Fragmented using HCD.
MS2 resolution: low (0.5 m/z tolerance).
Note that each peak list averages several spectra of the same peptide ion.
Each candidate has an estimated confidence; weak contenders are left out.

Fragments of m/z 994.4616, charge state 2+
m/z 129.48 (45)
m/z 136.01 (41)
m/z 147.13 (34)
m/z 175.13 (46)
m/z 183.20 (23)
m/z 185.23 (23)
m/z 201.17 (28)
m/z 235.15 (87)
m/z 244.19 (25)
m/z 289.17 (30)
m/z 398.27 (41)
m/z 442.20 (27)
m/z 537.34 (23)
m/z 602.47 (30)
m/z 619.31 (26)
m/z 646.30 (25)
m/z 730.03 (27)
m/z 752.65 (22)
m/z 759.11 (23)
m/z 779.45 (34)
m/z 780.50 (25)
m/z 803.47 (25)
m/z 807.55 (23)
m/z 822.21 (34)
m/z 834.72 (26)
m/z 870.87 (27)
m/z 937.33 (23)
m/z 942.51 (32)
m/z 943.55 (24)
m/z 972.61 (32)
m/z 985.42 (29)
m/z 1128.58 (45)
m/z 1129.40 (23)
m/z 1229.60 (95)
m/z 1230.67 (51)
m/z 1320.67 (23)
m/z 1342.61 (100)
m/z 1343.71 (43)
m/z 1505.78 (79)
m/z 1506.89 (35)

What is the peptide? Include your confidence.
FTPHYITWYC[+57.0215]PEAFR
Probability correct: 0.99

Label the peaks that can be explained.
1342.61 [y10]; 1229.60 [y9]; 1505.78 [y11]; 1230.67 [y9 isotope]; 175.13 [y1]; 1128.58 [y8]; 1343.71 [y10 isotope]; 136.01 [immonium Y]; 1506.89 [y11 isotope]; 779.45 [y6]; 822.21 [y12^2]; 942.51 [y7]; 985.42 [precursor-18^2]; 870.87 [y13^2]; 619.31 [y5]; 646.30 [b5]; 943.55 [y7 isotope]; 1129.40 [y8 isotope]

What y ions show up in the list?
y1, y5, y6, y7, y8, y9, y10, y11, y12 and y13.

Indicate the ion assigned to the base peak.
The ion y10 accounts for m/z 1342.61: the last 10 residues (ITWYCPEAFR), charge 1+.